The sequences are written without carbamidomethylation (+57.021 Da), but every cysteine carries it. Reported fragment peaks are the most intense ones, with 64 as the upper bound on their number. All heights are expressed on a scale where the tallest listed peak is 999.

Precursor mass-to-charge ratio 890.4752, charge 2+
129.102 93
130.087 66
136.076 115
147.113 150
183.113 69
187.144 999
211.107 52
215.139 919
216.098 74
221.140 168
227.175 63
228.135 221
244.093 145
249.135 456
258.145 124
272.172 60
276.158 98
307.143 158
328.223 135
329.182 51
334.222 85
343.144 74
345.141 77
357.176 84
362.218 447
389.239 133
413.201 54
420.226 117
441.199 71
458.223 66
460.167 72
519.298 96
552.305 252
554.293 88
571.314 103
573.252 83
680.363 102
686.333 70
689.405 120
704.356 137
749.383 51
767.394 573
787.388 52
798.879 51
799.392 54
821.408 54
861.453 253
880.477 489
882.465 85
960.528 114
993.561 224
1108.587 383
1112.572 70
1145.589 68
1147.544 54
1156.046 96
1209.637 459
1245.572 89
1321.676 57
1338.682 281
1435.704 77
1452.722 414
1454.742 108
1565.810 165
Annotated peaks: 147.113 is y1 | 276.158 is y2 | 389.239 is y3 | 552.305 is y4 | 680.363 is y5 | 767.394 is y6 | 880.477 is y7 | 993.561 is y8 | 1108.587 is y9 | 1209.637 is y10 | 1338.682 is y11 | 1452.722 is y12 | 1565.810 is y13 | 215.139 is b2 | 328.223 is b3 | 571.314 is b5 | 787.388 is b7 | 129.102 is y1-18 | 130.087 is y1-17 | 258.145 is y2-18 | 749.383 is y6-18 | 1435.704 is y12-17 | 882.465 is b8-18 | 187.144 is a2 | 216.098 is SQ internal | 227.175 is LL internal | 228.135 is LN internal | 244.093 is NE internal | 329.182 is LSQ internal | 345.141 is NET internal | 357.176 is LNE internal | 458.223 is LNET internal | 460.167 is NETD internal | 136.076 is imm. Y
Sequence: TLLNETDILSQYLEK
Confidence: 0.99
Mods: none
Monoisotopic mass: 1778.9302 Da
Error: +3.2 ppm
Explained intensity: 68%
Bonds covered: 13 of 14
Protein match: Metastasis-associated protein MTA2 (MTA2, O94776)
Location: 109-123
Organism: Homo sapiens

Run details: The sample is from Homo sapiens. Fragmentation type: HCD.